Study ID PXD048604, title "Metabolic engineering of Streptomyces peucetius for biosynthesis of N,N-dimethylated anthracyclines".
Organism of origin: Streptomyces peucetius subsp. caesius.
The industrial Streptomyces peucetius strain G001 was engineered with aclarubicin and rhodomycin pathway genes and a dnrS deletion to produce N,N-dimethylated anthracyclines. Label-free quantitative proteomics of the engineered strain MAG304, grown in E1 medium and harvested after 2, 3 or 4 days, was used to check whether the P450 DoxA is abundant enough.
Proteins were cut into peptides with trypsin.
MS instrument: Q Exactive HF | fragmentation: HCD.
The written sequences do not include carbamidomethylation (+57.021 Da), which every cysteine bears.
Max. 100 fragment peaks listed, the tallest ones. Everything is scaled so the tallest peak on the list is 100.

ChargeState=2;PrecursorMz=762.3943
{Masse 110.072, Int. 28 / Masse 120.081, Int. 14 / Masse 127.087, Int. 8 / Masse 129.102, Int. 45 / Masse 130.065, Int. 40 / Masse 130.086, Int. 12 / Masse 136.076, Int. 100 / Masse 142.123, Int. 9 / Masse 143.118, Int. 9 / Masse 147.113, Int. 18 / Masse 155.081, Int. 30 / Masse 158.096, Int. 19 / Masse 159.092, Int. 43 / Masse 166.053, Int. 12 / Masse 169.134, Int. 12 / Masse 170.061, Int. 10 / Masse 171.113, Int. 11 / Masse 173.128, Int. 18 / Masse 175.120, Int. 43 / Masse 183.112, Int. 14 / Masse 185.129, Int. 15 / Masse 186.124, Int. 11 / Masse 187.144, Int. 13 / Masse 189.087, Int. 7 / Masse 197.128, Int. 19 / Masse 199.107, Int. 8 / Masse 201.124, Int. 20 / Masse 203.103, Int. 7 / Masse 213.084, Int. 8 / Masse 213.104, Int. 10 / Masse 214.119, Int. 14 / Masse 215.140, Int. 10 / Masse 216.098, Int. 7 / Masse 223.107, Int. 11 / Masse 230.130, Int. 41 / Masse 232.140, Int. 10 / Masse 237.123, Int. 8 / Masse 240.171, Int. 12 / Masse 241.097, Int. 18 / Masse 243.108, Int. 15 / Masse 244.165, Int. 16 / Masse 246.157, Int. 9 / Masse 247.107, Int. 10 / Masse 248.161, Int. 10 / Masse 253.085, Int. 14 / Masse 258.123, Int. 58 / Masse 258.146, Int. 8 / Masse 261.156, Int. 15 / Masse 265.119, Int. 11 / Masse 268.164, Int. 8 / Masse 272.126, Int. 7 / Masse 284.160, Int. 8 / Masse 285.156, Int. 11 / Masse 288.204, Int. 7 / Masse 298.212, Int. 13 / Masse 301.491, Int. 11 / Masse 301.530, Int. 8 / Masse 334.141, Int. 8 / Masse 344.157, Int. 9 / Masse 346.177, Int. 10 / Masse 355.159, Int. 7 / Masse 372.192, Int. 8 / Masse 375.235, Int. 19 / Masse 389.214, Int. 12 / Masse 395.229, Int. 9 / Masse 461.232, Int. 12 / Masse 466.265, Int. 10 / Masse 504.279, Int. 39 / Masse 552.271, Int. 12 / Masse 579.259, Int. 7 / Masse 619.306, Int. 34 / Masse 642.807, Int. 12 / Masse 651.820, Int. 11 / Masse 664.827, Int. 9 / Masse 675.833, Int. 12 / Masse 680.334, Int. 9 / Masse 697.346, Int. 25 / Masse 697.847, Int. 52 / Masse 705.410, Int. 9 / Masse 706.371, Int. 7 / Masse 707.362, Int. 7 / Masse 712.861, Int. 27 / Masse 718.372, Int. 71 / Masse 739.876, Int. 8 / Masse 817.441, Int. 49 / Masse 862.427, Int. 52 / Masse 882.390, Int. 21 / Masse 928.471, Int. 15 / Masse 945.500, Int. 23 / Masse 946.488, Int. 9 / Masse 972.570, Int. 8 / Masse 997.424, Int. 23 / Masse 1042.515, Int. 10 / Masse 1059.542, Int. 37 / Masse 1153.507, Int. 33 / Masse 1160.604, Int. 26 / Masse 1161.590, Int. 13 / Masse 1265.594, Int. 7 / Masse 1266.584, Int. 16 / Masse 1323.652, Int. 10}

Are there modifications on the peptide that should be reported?
No.

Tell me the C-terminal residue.
R (arginine).

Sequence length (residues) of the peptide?
13 residues in total.

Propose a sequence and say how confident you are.
LSYTNQVVDESLR
Estimated confidence: 0.99

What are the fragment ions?
y1+ at 175.120; y2+ at 288.204; y3+ at 375.235; y4+ at 504.279; y5+ at 619.306; y6+ at 718.372; y7+ at 817.441; y8+ at 945.500; y9+ at 1059.542; y10+ at 1160.604; y11+ at 1323.652; b2+ at 201.124; y8-NH3+ at 928.471; y9-NH3+ at 1042.515; b2-H2O+ at 183.112; b3-H2O+ at 346.177; a2+ at 173.128; int(TNQ) at 344.157; Imm-Y at 136.076
Likely also present: WAIGVDSDQYNQK [z=2] - y1+ at 147.113; b2+ at 258.123; y3+ at 389.214; y5+ at 680.334; y7+ at 882.390; y8+ at 997.424; y10+ at 1153.507